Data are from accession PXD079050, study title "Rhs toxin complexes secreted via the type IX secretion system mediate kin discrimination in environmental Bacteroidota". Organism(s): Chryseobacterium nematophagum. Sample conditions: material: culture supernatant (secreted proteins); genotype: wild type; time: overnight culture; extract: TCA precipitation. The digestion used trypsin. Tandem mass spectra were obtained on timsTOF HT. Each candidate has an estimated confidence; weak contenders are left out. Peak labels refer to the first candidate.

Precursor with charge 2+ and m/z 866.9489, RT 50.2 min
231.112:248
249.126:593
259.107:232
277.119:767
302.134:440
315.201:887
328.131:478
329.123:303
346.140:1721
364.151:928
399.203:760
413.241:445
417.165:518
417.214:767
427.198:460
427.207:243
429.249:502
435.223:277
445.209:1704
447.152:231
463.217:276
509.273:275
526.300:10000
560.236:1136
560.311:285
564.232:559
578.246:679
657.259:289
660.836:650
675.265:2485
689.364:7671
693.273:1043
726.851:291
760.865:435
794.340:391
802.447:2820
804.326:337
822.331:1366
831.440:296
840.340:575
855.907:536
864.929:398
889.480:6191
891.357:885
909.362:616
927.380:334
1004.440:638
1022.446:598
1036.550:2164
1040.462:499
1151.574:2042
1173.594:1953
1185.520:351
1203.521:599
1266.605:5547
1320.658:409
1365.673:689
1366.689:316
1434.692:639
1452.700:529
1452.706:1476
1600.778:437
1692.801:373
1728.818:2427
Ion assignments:
| m/z | ion |
|---|---|
| 399.203 | y3+ |
| 1173.594 | y10+ |
| 1320.658 | y11+ |
| 660.836 | y11++ |
| 413.241 | b4+ |
| 560.311 | b5+ |
Proposed sequence: EGLLFEGQAIYLHDK
Certainty: tentative
Also possible: EGLFLEGQAIYLHDK - speculative
Measured neutral mass: 1731.883 Da